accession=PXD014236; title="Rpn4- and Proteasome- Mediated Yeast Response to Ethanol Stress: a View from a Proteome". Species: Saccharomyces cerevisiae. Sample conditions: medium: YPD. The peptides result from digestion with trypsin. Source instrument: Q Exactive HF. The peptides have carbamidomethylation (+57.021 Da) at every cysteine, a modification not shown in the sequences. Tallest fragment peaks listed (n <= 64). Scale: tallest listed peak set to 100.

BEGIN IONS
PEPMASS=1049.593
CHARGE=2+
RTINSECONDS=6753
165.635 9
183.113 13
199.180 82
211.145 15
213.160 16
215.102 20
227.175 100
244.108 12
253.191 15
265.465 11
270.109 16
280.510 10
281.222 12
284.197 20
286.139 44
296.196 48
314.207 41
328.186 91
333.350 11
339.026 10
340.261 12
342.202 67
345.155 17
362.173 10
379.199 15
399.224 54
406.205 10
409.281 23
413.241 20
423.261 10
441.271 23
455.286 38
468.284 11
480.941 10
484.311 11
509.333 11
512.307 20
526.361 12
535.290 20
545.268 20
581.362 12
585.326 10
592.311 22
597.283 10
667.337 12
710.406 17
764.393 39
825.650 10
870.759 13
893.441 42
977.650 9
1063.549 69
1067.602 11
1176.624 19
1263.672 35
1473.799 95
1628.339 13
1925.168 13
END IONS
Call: LLLDVAPLSLGIETAGGVMTK
Confidence: firm, 99%
Lower-ranked matches: -
Elemental formula: C94H164N22O29S | Theoretical neutral mass: 2097.1755 Da | Intensity explained: 73% | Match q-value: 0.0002 | Precursor neutral mass: 2097.171 Da | Specificity: one end was not made by the enzyme | Stretches of unproven order: V5-A6, P7-L8, G11-I12, T14-A15, G17-V18, M19-K21
Ions assigned:
199.18 a2
211.15 internal PL
215.10 internal DV
227.18 b2
284.20 internal LGI
286.14 internal DVA
296.20 internal LSL-18
314.21 internal LSL
328.19 internal LDV
340.26 b3
342.20 internal LLD
362.17 y3-17
379.20 y3
399.22 internal LDVA
413.24 internal LGIE
441.27 internal LLDV
455.29 b4
468.28 internal PLSLG
535.29 y5
581.36 internal PLSLGI
592.31 y6
764.39 y8
893.44 y9
1063.55 y11
1176.62 y12
1263.67 y13
1473.80 y15